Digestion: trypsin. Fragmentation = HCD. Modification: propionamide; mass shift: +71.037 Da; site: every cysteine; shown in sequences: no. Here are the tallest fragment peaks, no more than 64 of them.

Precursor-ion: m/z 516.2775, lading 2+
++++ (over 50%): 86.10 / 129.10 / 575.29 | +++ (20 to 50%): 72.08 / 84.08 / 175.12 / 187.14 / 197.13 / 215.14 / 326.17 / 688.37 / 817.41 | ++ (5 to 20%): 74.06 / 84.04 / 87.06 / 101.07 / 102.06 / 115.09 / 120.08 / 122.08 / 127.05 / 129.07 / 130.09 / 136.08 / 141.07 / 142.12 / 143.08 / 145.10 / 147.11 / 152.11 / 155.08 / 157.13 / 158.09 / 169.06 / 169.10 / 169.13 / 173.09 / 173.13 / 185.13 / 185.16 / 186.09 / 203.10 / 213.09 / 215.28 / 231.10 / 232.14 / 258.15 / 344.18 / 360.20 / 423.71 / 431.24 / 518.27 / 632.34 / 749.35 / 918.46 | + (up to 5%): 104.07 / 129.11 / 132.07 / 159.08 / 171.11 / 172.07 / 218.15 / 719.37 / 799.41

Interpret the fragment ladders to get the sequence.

Precursor m/z = 516.2775, charge = 2+, neutral mass = 1030.540 Da.

Stepping through the y ions from the C-terminus, beginning from water plus a proton (19.018):
y1 175.12: +156.10 = R
y2 232.14: +57.02 = G
y3 360.20: +128.06 = Q
y4 431.24: +71.04 = A
y5 518.27: +87.03 = S
y6 575.29: +57.02 = G
y7 688.37: +113.08 = L/I
y8 817.41: +129.04 = E
y9 918.46: +101.05 = T
Spacing between the final y ion and MH+: 113.09 = L/I

b series (read from the N-terminus; start 1.007, a proton):
b2 215.14: +214.13 = a gap (could be L/I + T, in either order)
b3 344.18: +129.04 = E

Result: LTEIGSAQGR, 1030.541 Da (calculated). The steps do not tell L from I, so the letters chosen there are not shown by the ladders.

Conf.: 99%
Fragment ions:
m/z 74.06: Imm-T
m/z 84.04: Imm-E-H2O
m/z 86.10: Imm-L/I
m/z 101.07: Imm-Q
m/z 102.06: Imm-E
m/z 129.11: Imm-R
m/z 141.07: int SA-H2O
m/z 158.09: y1-NH3
m/z 159.08: int SA
m/z 171.11: int IG
m/z 175.12: y1
m/z 186.09: int QG
m/z 187.14: a2
m/z 197.13: b2-H2O
m/z 203.10: int TE-CO
m/z 213.09: int TE-H2O
m/z 215.14: b2
m/z 231.10: int TE
m/z 232.14: y2
m/z 258.15: int IGS
m/z 326.17: b3-H2O
m/z 344.18: b3
m/z 360.20: y3
m/z 431.24: y4
m/z 518.27: y5
m/z 575.29: y6
m/z 688.37: y7
m/z 799.41: y8-H2O
m/z 817.41: y8
m/z 918.46: y9